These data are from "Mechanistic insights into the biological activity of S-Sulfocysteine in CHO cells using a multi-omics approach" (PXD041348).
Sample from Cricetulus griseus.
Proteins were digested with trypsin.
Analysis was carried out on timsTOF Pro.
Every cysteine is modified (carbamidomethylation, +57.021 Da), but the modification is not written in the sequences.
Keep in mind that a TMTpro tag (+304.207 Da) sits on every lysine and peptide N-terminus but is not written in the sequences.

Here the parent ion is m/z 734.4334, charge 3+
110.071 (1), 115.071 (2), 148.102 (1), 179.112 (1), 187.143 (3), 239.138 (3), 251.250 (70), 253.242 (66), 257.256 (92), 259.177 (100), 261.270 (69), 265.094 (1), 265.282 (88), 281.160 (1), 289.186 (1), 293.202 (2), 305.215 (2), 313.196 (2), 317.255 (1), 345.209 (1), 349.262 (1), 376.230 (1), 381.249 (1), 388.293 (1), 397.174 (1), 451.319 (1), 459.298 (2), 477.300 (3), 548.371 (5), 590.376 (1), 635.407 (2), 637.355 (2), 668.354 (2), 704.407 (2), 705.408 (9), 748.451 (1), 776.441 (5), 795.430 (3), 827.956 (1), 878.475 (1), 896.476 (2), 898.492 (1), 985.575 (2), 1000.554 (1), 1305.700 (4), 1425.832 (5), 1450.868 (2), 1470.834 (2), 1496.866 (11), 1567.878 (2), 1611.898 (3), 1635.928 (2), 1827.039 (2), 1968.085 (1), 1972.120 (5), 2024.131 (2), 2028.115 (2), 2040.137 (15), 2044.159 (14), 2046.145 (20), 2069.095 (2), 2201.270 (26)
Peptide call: ATIDAPKTCSPK, strong
Mods: only the fixed ones | Precursor error: +3.5 ppm | Matched intensity: 12% | Observed mass: 2200.278 Da
Explained peaks: prec at 2201.27, y8 at 1496.87, b4 at 705.41, b5 at 776.44, y2 at 548.37, y7 at 1425.83, y9 at 1611.90, b2 at 477.30, y4 at 795.43, y7-H2O++ at 704.41, y5 at 896.48, tag ion at 305.22, y3 at 635.41, b3 at 590.38, y1 at 451.32, y5-H2O at 878.48, a5 at 748.45